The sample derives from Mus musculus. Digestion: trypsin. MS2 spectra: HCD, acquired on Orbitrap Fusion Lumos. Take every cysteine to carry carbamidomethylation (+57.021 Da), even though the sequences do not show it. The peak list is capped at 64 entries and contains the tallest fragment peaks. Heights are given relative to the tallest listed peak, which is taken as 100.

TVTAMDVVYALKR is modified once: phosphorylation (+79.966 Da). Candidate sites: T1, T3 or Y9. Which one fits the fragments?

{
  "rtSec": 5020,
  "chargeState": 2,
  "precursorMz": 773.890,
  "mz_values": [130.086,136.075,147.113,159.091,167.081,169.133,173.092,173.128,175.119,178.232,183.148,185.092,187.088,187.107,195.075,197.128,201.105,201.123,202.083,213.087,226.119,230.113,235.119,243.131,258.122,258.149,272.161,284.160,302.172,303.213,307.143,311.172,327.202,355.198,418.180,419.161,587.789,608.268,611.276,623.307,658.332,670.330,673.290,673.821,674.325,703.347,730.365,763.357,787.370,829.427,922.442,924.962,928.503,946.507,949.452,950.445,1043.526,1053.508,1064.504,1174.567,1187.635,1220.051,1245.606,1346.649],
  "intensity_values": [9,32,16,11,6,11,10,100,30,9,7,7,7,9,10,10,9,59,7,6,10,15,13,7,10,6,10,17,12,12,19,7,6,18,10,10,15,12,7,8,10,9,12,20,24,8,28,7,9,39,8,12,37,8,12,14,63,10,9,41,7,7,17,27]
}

With the modification on Y9 there is a fit to y6 at 829.427, y8 at 1043.526 and y9 at 1174.567; with it on T3 there is not. Judged by b2 at 201.123, y8 at 1043.526 and y9 at 1174.567, the fit is to Y9 and not to T1. The site is Y9, and the peptide is written TVTAMDVVY(ph)ALKR.

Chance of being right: 99%
Assignments: immonium Y 136.075, int. TA 173.092, a2 173.128, y1 175.119, b2 201.123, int. VTA 272.161, b3-H2O 284.160, b3 302.172, y2 303.213, b4-H2O 355.198, int. TAMD 419.161, y9(2+) 587.789, y10(2+) 623.307, y11(2+) 673.821, y11(2+) 13C 674.325, y5 730.365, y6 829.427, y7 928.503, y8 1043.526, y9 1174.567, y10 1245.606, y11 1346.649